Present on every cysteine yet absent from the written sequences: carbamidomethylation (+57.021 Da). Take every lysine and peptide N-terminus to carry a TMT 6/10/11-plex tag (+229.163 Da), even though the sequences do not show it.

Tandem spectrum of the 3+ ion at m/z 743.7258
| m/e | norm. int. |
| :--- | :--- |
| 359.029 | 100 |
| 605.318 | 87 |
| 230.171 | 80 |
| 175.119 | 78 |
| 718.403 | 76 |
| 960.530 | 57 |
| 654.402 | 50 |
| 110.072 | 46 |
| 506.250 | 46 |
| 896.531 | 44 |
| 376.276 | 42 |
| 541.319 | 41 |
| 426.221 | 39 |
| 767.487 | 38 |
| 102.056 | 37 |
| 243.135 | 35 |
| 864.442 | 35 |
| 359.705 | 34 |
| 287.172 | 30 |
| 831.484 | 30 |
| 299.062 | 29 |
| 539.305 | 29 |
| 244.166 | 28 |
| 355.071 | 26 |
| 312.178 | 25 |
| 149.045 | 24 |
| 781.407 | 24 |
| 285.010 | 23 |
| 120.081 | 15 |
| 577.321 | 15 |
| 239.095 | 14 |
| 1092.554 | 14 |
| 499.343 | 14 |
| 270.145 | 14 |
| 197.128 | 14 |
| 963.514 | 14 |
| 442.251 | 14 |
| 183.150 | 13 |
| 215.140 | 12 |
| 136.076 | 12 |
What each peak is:
175.119: y1 +R
312.178: y2 +H
426.221: y3 +N
539.305: y4 +L
781.407: y6 +NQ
506.250: b2 +EM[Oxidation]
605.318: b3 +V
718.403: b4 +L
831.484: b5 +L
960.530: b6 +E
864.442: y7-CH4SO
963.514: y8-CH4SO
1092.554: y9-CH4SO
442.251: b2-CH4SO
541.319: b3-CH4SO
654.402: b4-CH4SO
767.487: b5-CH4SO
896.531: b6-CH4SO
577.321: a3
102.056: imm(E)
110.072: imm(H)
230.171: intact tag
What it could be:
  EM[Oxidation]VLLEIEVM[Oxidation]NQLNHR - secure, 99%
Mods: oxidation on M2 and oxidation on M10
Molecular formula: C92[13C]4H162N25[15N]O30S2
Backbone bonds with an ion: 10 of 15
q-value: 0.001
Source protein: Myosin light chain kinase 2, skeletal/cardiac muscle (Mylk2, Q8VCR8)
Location: 342-357
Taxon: Mus musculus
Neutral mass: 2228.156 Da
Order taken from the database: E1-M2, I7-M10, N11-Q12

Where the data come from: The sample was taken from Mus musculus. Sample details: strain: C57BL/6 background; material: tibialis anterior muscle; health: mixed: healthy and Duchenne muscular dystrophy models; time: 80 weeks of age; multiplexed genotypes: wild type, mdx, mdx52 (3 mice each); fraction: IEF fraction 69. The digesting enzyme was trypsin. Acquired on Q Exactive with HCD.